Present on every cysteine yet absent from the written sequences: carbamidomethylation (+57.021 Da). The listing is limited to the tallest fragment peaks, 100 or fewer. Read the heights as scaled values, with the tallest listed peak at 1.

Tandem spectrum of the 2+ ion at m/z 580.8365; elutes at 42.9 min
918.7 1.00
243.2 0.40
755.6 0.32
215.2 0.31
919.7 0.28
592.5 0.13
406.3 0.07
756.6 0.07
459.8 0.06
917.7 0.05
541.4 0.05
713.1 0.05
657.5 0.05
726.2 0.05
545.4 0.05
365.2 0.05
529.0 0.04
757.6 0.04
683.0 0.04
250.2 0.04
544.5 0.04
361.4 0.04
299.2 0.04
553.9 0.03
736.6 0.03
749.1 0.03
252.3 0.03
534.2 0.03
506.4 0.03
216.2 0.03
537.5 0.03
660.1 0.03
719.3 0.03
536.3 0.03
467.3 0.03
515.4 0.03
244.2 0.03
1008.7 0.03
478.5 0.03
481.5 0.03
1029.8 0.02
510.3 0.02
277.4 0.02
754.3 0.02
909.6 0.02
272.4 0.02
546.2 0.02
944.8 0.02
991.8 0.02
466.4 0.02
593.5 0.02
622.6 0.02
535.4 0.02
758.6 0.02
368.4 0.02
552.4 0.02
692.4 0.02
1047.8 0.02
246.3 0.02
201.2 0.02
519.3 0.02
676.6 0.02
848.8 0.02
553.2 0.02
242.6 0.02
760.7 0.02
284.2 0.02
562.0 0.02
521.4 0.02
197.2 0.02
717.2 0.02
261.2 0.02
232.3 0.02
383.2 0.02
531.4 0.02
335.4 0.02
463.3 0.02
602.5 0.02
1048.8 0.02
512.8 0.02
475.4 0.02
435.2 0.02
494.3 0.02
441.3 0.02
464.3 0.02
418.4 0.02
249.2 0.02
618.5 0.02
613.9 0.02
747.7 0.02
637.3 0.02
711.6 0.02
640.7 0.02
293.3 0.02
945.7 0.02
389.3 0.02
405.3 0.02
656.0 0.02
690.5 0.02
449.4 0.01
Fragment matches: 252.3 = y2 +VK[Label:13C(6)] | 478.5 = y4 +LL | 592.5 = y5 +N | 755.6 = y6 +Y | 918.7 = y7 +Y | 243.2 = b2 +LE | 406.3 = b3 +Y | 909.6 = b7 | 1008.7 = b8 +V | 215.2 = a2 | 593.5 = y5 iso1 | 756.6 = y6 iso1 | 919.7 = y7 iso1
Possible peptides: {"LEYYNLLVK[Label:13C(6)]": "very high"}
Molecular formula: C50[13C]6H87N11O15 | Precursor mass error: +0.0 ppm | Bonds covered: 6 of 8 | Protein: 26S proteasome regulatory subunit RPN5 (RPN5, Q12250) | Position in protein: 218-226 | Taxon: Saccharomyces cerevisiae | Precursor neutral mass: 1159.658 Da

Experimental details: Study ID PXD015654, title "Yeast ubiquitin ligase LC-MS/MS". The sample is from Saccharomyces cerevisiae. The study screens for substrates of the yeast ubiquitin ligase Hrt3 (F-box subunit of the SCF complex) by combining SILAC quantitative proteomics with Hrt3 overexpression and knockout. Light- and heavy-labelled cultures are mixed, and ubiquitin conjugates or total lysates are separated by SDS-PAGE into gel slices for LC-MS/MS. The digest was prepared with trypsin. MS instrument: LTQ Orbitrap Velos | fragmentation: CID. Fragment m/z values are accurate only to about 0.5.